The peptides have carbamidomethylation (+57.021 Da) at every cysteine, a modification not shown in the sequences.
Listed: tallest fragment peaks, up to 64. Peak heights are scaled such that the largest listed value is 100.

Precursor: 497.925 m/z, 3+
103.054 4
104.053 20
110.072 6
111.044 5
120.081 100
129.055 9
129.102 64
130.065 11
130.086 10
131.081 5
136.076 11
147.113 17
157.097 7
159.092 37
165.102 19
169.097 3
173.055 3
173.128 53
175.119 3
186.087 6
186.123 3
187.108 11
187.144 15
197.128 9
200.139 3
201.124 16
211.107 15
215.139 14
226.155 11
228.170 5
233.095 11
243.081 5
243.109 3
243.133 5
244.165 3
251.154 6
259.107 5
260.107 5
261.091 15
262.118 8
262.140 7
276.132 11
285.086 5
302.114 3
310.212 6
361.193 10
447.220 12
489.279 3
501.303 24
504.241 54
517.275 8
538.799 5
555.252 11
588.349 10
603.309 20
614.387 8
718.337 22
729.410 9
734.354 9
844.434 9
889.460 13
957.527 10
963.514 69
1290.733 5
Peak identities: y1 (147.11); y2 (262.14); y4 (447.22); y5 (504.24); y6 (603.31); y7 (718.34); b2 (228.17); b4 (489.28); b5 (588.35); b7 (889.46); y1-H2O (129.10); y1-NH3 (130.09); internal GGQ (243.11); imm F (120.08); imm W (159.09)
Call: VKFNVWDVGGQDK
How sure: 99%
Chemical formula: C68H102N18O20
Monoisotopic mass: 1490.7518 Da
Bonds covered: 9 of 12
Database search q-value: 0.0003
Order taken from the database: V1-K2, F3-N4, G10-Q11

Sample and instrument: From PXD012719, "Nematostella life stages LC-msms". Sample origin: Nematostella vectensis. enzyme=trypsin. Spectrometer: Q Exactive. The software merged each recognised isotope cluster into one peak at charge 1.